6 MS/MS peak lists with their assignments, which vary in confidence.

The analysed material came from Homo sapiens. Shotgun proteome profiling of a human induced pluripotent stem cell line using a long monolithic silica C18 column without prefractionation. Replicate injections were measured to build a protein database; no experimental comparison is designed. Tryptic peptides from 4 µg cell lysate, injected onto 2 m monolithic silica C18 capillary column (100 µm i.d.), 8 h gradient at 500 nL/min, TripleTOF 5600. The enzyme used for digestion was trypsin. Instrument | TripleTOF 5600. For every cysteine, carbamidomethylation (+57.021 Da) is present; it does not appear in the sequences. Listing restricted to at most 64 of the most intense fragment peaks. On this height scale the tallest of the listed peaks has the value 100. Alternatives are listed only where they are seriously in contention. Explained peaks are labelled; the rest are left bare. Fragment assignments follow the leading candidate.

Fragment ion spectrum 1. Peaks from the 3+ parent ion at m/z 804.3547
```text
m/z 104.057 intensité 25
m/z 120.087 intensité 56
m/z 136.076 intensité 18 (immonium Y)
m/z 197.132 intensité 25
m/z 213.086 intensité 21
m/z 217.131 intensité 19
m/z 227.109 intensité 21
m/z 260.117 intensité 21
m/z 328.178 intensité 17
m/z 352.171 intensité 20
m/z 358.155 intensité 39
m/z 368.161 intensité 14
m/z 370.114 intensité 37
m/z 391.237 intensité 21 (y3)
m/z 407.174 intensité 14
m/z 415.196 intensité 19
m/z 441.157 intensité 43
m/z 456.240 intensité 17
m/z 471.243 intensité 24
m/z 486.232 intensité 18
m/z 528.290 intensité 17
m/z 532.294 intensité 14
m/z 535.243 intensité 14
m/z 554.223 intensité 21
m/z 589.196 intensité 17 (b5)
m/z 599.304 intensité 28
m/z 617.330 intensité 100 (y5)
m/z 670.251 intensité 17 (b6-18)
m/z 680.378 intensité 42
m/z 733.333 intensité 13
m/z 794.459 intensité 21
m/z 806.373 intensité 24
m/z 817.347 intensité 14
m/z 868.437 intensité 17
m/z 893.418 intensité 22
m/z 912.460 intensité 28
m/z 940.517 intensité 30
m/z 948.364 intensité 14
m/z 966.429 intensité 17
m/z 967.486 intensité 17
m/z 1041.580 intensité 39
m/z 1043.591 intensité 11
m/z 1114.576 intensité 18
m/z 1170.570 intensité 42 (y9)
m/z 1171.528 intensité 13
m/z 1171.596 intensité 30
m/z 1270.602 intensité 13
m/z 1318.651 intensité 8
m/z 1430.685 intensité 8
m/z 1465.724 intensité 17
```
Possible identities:
- DSCEPVMQFFGFYWPEMLK | low, 60%
Observed mass: 2410.042 Da

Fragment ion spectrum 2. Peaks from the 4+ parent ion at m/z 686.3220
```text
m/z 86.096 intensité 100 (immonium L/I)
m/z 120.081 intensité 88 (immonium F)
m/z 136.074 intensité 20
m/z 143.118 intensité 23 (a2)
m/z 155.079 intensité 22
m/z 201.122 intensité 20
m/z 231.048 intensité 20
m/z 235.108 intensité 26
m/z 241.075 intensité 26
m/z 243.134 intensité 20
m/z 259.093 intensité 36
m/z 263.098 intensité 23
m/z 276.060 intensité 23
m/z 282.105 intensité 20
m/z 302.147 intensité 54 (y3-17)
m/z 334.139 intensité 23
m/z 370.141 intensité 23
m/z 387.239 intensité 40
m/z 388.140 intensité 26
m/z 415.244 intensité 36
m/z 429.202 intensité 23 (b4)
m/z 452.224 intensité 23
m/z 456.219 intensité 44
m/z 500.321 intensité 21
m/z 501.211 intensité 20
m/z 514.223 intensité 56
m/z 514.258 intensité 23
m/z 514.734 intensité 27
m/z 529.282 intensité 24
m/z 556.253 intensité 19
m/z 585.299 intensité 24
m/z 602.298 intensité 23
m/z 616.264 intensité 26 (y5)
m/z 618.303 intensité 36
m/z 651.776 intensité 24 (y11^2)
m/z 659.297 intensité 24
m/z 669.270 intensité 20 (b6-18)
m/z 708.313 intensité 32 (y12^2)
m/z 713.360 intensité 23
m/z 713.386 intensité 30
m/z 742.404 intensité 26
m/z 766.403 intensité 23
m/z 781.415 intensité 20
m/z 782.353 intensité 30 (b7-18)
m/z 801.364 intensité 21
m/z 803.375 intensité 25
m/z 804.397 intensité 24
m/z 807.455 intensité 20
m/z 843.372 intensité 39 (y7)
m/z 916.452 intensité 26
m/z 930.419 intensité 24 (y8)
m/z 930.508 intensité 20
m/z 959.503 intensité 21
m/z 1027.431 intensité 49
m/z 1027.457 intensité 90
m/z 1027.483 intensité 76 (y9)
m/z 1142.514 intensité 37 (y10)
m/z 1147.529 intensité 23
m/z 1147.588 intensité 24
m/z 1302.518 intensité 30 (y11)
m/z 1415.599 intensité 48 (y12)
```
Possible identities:
- GIEEEEILPGFILCDPSNLCHSGR | fairly high, 90%
Backbone bonds with an ion: 8 of 23 | Observed mass: 2741.259 Da

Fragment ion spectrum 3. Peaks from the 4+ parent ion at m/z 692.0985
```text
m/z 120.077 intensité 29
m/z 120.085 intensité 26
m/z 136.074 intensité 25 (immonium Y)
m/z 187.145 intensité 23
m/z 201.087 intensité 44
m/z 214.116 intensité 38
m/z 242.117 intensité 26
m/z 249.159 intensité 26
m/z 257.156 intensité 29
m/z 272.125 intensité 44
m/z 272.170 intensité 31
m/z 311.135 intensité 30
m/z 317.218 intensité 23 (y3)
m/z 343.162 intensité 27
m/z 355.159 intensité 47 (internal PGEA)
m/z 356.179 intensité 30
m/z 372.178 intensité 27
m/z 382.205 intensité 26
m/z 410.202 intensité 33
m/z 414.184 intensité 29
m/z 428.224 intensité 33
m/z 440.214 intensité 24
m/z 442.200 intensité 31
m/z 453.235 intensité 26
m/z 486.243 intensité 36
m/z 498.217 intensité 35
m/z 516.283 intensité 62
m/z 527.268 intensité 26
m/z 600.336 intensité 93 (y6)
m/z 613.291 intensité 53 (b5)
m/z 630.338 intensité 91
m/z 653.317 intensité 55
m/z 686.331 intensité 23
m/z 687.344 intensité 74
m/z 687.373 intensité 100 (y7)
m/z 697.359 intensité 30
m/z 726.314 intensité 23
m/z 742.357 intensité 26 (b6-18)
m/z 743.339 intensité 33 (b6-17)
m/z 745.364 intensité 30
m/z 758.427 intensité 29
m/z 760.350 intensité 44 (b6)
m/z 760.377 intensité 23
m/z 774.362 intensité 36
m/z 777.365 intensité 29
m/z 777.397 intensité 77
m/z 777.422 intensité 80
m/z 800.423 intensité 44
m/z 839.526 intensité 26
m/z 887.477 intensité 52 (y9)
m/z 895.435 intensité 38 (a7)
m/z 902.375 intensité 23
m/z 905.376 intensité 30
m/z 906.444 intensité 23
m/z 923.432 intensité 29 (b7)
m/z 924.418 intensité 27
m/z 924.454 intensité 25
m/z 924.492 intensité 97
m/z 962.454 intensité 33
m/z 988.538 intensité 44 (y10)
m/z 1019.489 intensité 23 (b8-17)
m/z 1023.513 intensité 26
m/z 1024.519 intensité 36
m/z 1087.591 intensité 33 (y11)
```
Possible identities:
- NEQQLFYISQPGSSVVTSLSPGEAVK | fairly high, 90%
Backbone bonds with an ion: 9 of 25 | Observed mass: 2764.365 Da

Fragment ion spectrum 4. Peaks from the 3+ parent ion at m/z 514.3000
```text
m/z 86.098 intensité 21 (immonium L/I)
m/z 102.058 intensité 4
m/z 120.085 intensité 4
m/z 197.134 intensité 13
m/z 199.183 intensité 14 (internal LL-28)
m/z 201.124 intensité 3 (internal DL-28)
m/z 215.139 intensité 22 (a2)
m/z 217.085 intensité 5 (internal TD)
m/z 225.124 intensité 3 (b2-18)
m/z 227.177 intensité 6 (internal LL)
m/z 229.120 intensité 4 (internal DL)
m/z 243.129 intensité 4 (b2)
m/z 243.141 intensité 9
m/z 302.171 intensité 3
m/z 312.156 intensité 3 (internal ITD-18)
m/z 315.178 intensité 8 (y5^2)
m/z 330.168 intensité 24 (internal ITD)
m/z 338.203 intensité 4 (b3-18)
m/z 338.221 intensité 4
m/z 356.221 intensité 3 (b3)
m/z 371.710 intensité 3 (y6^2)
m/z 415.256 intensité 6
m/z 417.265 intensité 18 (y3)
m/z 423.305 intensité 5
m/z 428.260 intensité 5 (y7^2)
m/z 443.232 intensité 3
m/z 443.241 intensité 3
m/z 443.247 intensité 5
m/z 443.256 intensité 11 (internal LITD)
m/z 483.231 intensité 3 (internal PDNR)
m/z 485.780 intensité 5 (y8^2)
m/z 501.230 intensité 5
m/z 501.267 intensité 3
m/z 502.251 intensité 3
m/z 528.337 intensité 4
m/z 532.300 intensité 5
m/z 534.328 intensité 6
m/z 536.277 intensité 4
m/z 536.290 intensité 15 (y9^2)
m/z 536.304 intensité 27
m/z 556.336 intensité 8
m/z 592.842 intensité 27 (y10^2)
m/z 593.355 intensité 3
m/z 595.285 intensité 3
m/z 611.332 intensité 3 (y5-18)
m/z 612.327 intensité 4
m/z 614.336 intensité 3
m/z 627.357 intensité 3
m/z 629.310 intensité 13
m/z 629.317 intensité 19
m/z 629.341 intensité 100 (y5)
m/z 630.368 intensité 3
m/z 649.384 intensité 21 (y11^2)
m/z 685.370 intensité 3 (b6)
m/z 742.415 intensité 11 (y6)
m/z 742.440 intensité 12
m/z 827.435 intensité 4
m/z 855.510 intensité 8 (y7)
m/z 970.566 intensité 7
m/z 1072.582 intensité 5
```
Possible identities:
- ELLITDLLPDNRK selected as M+1 | fairly high, 85%
Backbone bonds with an ion: 8 of 12 | Observed mass: 1539.878 Da (M+1 peak)

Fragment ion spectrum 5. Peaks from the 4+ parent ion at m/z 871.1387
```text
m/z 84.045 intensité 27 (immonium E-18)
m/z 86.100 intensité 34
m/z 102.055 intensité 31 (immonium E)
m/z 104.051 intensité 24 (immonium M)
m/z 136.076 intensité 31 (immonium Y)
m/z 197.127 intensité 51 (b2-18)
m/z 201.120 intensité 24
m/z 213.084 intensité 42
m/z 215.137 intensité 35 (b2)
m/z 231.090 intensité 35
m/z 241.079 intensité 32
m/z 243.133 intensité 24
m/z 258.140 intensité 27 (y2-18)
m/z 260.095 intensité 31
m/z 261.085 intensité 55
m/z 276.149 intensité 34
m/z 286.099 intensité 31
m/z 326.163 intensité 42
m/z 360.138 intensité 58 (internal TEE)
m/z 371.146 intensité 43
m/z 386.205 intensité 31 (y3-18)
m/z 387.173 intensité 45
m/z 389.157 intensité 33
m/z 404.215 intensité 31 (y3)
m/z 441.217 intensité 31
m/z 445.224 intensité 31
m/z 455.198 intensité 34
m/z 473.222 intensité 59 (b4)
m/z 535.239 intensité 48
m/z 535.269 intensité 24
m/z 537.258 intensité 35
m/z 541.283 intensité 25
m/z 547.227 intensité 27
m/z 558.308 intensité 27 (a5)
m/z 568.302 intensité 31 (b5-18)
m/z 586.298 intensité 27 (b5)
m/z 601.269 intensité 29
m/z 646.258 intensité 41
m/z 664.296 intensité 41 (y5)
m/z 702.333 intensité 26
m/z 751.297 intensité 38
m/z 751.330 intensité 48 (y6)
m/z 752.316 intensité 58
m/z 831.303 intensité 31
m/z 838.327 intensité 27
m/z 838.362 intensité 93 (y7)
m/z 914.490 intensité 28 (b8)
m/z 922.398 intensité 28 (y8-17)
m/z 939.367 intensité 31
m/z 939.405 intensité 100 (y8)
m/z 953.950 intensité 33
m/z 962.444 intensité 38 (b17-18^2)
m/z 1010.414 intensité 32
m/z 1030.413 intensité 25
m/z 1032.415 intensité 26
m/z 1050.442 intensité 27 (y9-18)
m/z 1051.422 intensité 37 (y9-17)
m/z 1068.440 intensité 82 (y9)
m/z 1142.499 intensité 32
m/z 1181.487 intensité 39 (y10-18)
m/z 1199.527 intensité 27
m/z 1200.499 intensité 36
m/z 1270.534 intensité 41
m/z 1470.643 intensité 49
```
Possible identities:
- LTEELQTVENGYHDNPTLEVMETSSEMQEK | fairly high, 90%
Backbone bonds with an ion: 10 of 29 | Observed mass: 3480.526 Da

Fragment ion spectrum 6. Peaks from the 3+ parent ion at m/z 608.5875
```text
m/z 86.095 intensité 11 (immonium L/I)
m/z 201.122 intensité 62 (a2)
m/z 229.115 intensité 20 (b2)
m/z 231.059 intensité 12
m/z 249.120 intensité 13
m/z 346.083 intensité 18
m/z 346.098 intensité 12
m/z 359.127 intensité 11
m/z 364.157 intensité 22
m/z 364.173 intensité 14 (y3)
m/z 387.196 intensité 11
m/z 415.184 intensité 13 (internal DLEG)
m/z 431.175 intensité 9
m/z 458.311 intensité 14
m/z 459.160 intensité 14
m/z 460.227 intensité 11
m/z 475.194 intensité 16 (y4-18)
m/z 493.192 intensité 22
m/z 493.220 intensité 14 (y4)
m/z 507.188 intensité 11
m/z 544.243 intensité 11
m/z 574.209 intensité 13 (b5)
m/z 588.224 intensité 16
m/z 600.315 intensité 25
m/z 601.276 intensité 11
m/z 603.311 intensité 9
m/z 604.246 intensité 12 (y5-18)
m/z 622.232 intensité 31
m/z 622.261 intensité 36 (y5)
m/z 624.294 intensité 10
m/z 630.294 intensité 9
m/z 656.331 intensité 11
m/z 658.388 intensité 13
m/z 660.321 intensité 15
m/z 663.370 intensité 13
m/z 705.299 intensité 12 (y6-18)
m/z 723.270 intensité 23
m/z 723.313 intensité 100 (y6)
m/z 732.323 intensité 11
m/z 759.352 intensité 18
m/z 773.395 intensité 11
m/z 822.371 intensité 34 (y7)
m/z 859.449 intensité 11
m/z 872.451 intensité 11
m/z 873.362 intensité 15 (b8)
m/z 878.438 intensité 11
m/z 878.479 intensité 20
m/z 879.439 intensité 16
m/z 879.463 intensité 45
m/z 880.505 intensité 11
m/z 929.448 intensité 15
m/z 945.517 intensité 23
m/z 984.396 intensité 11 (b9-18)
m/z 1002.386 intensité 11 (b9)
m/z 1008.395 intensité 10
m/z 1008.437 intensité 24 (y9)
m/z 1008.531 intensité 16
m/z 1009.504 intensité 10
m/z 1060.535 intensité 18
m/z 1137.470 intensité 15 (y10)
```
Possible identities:
- DIDDDLEGEVTEECGK | fairly high, 90%
Backbone bonds with an ion: 10 of 15 | Observed mass: 1822.741 Da